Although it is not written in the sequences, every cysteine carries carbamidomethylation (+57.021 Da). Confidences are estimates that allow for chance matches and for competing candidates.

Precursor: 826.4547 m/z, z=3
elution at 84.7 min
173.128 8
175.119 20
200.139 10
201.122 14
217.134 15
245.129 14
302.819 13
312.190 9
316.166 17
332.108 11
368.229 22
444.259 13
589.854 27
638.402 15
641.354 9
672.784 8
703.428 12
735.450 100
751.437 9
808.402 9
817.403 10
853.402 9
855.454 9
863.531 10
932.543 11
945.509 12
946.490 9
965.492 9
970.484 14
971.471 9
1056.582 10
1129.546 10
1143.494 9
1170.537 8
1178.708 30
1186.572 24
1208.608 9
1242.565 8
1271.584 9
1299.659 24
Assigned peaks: y(1)+ +R at 175.119, y(6)+ at 638.402, y(7)+ +P at 735.450, y(7)++ at 368.229, y(11)+ at 1178.708, y(11)++ at 589.854, b(3)+ +DTD at 332.108, b(10)+ at 1129.546, b(11)+ +G at 1186.572, b(12)+ +I at 1299.659, internal AK at 200.139, internal PF-CO at 217.134, internal PF at 245.129, internal PFA at 316.166, internal PFAK at 444.259
Best match: DTDIAVH(+15.99)TFLGIPFAKPPVGPLR (0.25)
Neutral mass: 2476.342 Da

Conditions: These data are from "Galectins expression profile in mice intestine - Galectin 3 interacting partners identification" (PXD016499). The biological source of the sample is Mus musculus. Sample conditions: strain: C57BL/6; material: jejunum enterocytes. Digestion enzyme: trypsin. MS2 fragmentation method: HCD.